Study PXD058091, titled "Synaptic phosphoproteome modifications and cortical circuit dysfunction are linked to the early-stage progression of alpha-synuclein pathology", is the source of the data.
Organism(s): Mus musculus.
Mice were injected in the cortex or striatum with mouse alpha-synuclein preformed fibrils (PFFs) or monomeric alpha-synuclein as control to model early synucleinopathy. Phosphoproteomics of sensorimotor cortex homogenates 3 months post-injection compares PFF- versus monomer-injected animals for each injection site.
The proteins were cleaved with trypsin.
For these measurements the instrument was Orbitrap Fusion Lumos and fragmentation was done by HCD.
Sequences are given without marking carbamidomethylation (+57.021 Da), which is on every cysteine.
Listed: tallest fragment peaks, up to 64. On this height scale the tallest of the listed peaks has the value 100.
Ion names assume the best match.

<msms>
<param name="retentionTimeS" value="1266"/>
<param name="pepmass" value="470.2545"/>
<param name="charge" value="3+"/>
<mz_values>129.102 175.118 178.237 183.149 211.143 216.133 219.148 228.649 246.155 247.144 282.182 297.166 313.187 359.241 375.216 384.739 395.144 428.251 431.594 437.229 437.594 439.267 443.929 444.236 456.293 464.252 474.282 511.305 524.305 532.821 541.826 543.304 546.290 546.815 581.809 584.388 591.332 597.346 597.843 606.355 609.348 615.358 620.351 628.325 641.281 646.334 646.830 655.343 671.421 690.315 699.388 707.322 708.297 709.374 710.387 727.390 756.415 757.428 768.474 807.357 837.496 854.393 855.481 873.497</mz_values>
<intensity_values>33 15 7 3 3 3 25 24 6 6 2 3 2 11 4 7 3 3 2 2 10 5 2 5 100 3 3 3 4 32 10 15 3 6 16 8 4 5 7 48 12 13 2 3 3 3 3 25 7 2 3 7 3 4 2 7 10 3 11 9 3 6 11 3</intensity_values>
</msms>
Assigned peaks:
175.118  y_1 +R
246.155  y_2 +A
359.241  y_3 +L
456.293  y_4 +P
228.649  y_4^2
584.388  y_5 +K
671.421  y_6 +S
768.474  y_7 +P
384.739  y_7^2
546.290  y_9^2 +RS[+79.9663]
581.809  y_10^2 +A
655.343  y_11^2 +F
437.229  y_11^3
247.144  b_2 +VF
474.282  b_4 +AR
641.281  b_5 +S[+79.9663]
439.267  y_4-NH3
837.496  y_8-H3PO4
532.821  y_10-H3PO4^2
606.355  y_11-H3PO4^2
646.334  y_11-H2O^2
646.830  y_11-NH3^2
543.304  b_5-H3PO4
727.390  b_7-H3PO4
807.357  b_7-H2O
855.481  b_8-H3PO4
219.148  a_2
437.594  prec-H3PO4^3
464.252  prec-H2O^3
183.149  int PL-CO
211.143  int PL
216.133  int SK
282.182  int PLA
313.187  int PSK
375.216  int FAR
395.144  int ARS[+79.9663]
Matches:
  VFARS[+79.9663]PSKPLAR - almost certain
Calculated mass: 1407.7388 Da | Intensity explained: 72% | Protein: Tyrosine-protein phosphatase non-receptor type 4 (Ptpn4, Q9WU22) | Location: 354-365 | Protein's organism: Mus musculus | Residues the ladder does not order: none